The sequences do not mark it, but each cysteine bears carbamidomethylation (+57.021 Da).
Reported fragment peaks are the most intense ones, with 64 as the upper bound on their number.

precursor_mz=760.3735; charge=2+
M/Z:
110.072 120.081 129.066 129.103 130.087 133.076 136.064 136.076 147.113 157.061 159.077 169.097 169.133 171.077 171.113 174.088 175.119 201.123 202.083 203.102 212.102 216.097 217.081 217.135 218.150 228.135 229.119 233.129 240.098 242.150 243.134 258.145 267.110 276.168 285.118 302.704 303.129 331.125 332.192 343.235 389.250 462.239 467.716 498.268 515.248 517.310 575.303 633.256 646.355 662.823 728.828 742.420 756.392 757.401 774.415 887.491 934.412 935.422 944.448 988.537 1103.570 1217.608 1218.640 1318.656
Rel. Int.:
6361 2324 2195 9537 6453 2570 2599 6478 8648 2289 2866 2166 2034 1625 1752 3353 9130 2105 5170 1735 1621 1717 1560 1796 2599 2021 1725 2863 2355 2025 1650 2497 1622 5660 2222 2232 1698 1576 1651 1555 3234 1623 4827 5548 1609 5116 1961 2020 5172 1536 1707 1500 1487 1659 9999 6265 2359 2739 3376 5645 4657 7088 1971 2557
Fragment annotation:
- 175.12: y1
- 276.17: y2
- 389.25: y3
- 517.31: y4
- 646.36: y5
- 774.42: y6
- 887.49: y7
- 988.54: y8
- 1103.57: y9
- 1217.61: y10
- 1318.66: y11
- 202.08: b2
- 303.13: b3
- 633.26: b6
- 756.39: y6-H2O
- 285.12: b3-H2O
- 174.09: a2
- 331.13: internal-TND
First choice: NSTNDTIQEQITR
Match confidence: 99%
Mods: none
Monoisotopic mass: 1518.7274 Da
Share of listed intensity explained: 39%
Bonds covered: 11 of 12
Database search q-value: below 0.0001
Neutral mass: 1518.732 Da
Residues whose order the peaks leave open: N1-S2

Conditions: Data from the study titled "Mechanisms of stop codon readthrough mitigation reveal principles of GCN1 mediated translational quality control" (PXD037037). Species listed for the study: Caenorhabditis elegans and Homo sapiens. For digestion, trypsin was used. Setup: Q Exactive HF, HCD.